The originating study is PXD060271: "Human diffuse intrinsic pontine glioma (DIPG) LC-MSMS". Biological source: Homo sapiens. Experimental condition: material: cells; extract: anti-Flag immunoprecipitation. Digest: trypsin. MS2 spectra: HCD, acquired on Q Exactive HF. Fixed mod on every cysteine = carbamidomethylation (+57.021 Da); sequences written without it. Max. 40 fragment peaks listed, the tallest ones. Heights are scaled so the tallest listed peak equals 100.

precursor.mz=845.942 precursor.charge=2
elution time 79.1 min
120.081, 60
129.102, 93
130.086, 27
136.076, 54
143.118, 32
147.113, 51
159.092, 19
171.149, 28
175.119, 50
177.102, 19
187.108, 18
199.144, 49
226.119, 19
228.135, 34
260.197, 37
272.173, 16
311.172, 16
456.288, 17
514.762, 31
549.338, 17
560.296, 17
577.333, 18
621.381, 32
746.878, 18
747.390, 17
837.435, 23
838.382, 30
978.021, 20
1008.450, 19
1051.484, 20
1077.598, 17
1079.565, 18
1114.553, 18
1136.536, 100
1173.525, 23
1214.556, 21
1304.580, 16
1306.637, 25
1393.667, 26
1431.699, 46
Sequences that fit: {"VVVSGLPPSGSWQDLK with a sodium ion in place of a proton (+21.982 Da) (unlocalised)": "low, 40%"}
Neutral mass: 1689.869 Da
Explained peaks:
y1-H2O	129.102
y1-NH3	130.086
y1	147.113
immonium W	159.092
a2	171.149
b2	199.144
y2	260.197
y14++	746.878
parent-NH3++	837.435
y7-NH3	838.382
y10	1136.536
y12	1306.637
y13	1393.667
b14	1431.699